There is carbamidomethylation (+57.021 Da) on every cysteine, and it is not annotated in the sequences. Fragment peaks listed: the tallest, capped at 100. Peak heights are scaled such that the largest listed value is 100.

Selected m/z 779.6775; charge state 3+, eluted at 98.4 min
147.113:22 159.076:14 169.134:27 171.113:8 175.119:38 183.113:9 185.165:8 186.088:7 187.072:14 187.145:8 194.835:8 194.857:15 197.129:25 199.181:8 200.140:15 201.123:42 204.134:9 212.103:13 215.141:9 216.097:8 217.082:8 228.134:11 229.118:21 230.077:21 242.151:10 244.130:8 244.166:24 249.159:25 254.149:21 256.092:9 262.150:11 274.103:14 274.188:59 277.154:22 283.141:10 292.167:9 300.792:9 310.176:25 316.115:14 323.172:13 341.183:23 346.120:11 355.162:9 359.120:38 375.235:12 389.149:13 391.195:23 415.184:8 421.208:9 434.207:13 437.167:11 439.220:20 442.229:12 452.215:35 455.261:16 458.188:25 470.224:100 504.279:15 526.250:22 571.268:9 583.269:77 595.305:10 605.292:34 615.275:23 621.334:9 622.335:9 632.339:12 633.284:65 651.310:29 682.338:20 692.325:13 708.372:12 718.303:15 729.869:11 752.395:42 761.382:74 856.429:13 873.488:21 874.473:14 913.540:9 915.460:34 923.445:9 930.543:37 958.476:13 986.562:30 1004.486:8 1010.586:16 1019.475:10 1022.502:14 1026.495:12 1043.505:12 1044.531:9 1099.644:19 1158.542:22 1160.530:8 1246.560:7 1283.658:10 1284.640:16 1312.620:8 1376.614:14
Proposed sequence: DLCGQSATQAM(+15.99)DQYTFELSR
Confidence: firm
Other possibilities: nothing close
Mass error: +2.5 ppm
Matched intensity: 16%
Bond coverage: 11 of 19
Protein match: Vitamin D-binding protein (Gc, P04276)
Position in protein: 333-352
Annotation: 201.123 is a2; 752.395 is y6; 175.119 is y1; 915.460 is y7; 1158.542 is y9; 229.118 is b2; 504.279 is y4; 1376.614 is y11; 389.149 is b3; 375.235 is y3; 1043.505 is y8; 1026.495 is y8-NH3; 262.150 is y2; 571.268 is y9-NH3^2; 244.130 is y4-NH3^2; 1312.620 is y11-CH4SO

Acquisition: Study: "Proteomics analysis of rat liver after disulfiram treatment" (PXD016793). Species: Rattus norvegicus. The sample: strain: Sprague-Dawley; material: liver; treatment: disulfiram; dose: 100 mg/kg body weight; medium: standard diet; time: 12 weeks. Proteolysis: trypsin. Instrument = Q Exactive; fragmentation = HCD.